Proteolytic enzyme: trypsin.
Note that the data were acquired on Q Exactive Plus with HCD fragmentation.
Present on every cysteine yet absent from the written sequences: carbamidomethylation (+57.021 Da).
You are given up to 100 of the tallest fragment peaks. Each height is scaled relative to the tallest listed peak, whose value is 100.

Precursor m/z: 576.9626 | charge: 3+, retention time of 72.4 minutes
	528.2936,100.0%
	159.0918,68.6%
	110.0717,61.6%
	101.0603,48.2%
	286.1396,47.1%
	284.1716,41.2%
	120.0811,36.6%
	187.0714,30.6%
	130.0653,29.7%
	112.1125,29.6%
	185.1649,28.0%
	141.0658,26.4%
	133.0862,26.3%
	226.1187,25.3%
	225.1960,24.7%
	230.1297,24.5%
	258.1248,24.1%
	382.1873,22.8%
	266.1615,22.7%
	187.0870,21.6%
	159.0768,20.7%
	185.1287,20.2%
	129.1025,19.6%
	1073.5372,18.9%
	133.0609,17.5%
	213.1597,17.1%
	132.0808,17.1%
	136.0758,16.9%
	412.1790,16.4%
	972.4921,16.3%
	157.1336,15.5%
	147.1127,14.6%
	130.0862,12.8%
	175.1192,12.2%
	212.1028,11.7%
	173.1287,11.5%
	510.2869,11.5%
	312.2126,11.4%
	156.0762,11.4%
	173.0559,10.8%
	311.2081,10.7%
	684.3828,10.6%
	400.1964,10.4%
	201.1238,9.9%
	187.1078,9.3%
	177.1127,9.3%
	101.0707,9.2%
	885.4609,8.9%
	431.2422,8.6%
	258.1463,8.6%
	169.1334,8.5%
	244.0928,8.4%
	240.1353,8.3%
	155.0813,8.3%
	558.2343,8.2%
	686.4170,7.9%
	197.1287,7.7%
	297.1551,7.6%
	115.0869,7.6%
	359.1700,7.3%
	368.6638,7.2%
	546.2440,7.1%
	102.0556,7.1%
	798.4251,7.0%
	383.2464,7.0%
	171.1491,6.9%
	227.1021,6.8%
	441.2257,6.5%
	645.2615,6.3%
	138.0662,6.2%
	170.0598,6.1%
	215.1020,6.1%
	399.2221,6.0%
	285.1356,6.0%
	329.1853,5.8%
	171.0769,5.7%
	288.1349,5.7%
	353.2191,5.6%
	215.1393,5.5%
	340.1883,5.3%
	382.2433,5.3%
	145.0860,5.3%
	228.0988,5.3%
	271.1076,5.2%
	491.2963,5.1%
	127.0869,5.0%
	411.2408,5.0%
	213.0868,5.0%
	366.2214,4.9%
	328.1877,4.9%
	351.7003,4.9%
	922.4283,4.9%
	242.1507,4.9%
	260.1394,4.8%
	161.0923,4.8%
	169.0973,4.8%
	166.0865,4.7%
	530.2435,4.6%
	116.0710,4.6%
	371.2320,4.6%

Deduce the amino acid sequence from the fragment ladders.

Taking the precursor at m/z 576.9626 with its charge of 3+, we get a neutral mass of 1727.866 Da.

y ions read from the C-terminal end; the starting point is water plus a proton (19.018):
y1 147.1127: +128.0949 = K
y2 284.1716: +137.0589 = H
y3 431.2422: +147.0706 = F
y4 528.2936: +97.0514 = P
y? 684.3828: +156.0892 = a gap that fits R, or G + V (order open)
y? 798.4251: +114.0423 = N
y? 885.4609: +87.0358 = S
y? 972.4921: +87.0312 = S
y? 1073.5372: +101.0451 = T
Intact peptide (MH+) less the final y ion: 655.34 = residues not identified by this step

The b series goes from the N-terminus, and its starting value is a proton (1.007):
b? 187.0714: +186.0641 = a gap that fits W, or A + D, or E + G (order open)
b? 286.1396: +99.0682 = V
b? 399.2221: +113.0825 = L/I

b 399.2221 plus y 1073.5372 differs from the neutral mass plus two protons by 257.12 = a gap that fits A + W, or E + K (order open)

That gives <gap 186.0641>VL<gap 257.12>TSSN<gap 156.0892>PFHK; these steps do not settle the rest. L stands for leucine or isoleucine, which have the same mass.

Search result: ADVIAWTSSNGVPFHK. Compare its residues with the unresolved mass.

186.0641: AD, 186.064 by calculation
257.12: AW, 257.116 by calculation
156.0892: GV, 156.090 by calculation
The peptide's calculated mass is 1727.863 Da.

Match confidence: 99%
Explained peaks: 110.0717 (immonium H) | 120.0811 (immonium F) | 129.1025 (y1-H2O) | 130.0862 (y1-NH3) | 147.1127 (y1) | 159.0768 (a2) | 159.0918 (immonium W) | 187.0714 (b2) | 258.1463 (a3) | 266.1615 (y2-H2O) | 284.1716 (y2) | 286.1396 (b3) | 328.1877 (int. DVI) | 359.1700 (int. AWT) | 371.2320 (a4) | 382.1873 (int. PFH) | 399.2221 (b4) | 431.2422 (y3) | 528.2936 (y4) | 684.3828 (y6) | 798.4251 (y7) | 885.4609 (y8) | 972.4921 (y9) | 1073.5372 (y10)